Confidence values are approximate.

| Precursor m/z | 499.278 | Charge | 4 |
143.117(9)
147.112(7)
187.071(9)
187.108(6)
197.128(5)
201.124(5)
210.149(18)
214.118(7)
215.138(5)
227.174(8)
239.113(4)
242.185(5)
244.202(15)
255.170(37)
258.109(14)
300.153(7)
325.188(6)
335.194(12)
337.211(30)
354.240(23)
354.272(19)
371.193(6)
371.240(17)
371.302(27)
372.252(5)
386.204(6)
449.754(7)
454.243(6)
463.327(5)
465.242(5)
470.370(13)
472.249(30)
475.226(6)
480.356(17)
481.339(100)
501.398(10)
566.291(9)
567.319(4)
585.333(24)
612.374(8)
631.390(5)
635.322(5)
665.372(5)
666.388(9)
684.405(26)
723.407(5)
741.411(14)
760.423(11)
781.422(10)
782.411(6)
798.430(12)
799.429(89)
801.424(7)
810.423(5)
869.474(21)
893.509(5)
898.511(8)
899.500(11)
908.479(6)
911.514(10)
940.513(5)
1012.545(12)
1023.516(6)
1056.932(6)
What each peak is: 147.11 = y1, 258.11 = b3, 300.15 = internal GEL, 335.19 = y3, 371.19 = b4, 386.20 = internal KEAG, 449.75 = y8++, 454.24 = y4-H2O, 472.25 = y4, 567.32 = y5-H2O, 585.33 = y5, 612.37 = b6, 665.37 = parent+++, 666.39 = y6-H2O, 684.41 = y6, 723.41 = b7-H2O, 741.41 = b7, 781.42 = y7-H2O, 782.41 = y7-NH3, 799.43 = y7, 869.47 = b9, 898.51 = y8, 1012.55 = y9
Top candidate: AGELLKEAGINVDVLHTSK, confident
Mods: none
Calculated monoisotopic mass: 1993.0844 Da
Bonds covered: 13 of 18
Residues the ladder does not order: A1-E3, L5-K6, A8-G9, T17-S18

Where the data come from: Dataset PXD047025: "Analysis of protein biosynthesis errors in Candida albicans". Organism(s): Candida albicans. Glass-bead lysis, then 12% SDS-PAGE with 8 gel fractions per lane and in-gel tryptic digestion. C18 nanoLC with a 92 min gradient on a Q Exactive, DDA top-10 HCD. Reinjections used exclusion lists of the most abundant peptides. Sample conditions: strain: T0; genotype: wild type; material: cells; medium: YPD; time: exponential phase (OD 1.0-1.5). Enzymatic digestion was performed using trypsin. Mass spectrometer: Q Exactive.